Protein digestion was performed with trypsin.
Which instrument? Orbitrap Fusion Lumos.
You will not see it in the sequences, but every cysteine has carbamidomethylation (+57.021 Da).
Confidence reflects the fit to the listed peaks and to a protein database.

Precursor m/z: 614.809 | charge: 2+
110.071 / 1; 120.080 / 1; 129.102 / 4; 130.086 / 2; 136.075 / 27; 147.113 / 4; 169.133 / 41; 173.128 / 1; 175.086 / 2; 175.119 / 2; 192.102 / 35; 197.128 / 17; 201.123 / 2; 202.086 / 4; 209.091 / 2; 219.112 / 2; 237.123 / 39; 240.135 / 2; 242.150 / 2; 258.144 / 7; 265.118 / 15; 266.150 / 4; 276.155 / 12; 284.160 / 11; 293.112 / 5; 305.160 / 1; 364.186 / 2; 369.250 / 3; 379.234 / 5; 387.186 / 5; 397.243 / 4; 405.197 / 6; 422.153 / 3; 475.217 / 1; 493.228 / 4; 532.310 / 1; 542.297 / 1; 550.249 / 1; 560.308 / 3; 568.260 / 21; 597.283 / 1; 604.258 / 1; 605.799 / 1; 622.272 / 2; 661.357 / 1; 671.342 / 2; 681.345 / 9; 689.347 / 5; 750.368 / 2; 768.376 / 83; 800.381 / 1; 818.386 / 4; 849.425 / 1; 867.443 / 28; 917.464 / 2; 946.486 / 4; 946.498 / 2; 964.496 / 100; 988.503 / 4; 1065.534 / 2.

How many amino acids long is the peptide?
The peptide has 10 residues.

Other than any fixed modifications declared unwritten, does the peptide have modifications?
No modifications to list.

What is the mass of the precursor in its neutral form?
Evaluating 2 × (m/z − 1.00728) gives 1227.603 Da.

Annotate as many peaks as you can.
y8 = 964.496 | y6 = 768.376 | PV-CO internal = 169.133 | a2 = 237.123 | y7 = 867.443 | imm(Y) = 136.075 | y4 = 568.260 | PV internal = 197.128 | b2 = 265.118 | y2 = 276.155 | PVS internal = 284.160 | y5 = 681.345 | y2-H2O = 258.144 | y3 = 405.197 | y3-H2O = 387.186 | PVSIYE internal = 689.347 | YE internal = 293.112 | PVSI internal = 397.243 | SIYE internal = 493.228 | PVS-H2O internal = 266.150 | y8-H2O = 946.486 | y1-H2O = 129.102 | y1 = 147.113 | YEE internal = 422.153 | PVSIY internal = 560.308 | SIY internal = 364.186 | y1-NH3 = 130.086 | y6-H2O = 750.368 | y9 = 1065.534 | SI internal = 201.123 | SI-CO internal = 173.128 | b6 = 661.357 | prec-H2O 2+ = 605.799 | y4-H2O = 550.249 | y7-H2O = 849.425

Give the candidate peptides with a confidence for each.
YTPVSIYEEK
Match confidence: secure, 99%

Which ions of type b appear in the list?
b2 and b6.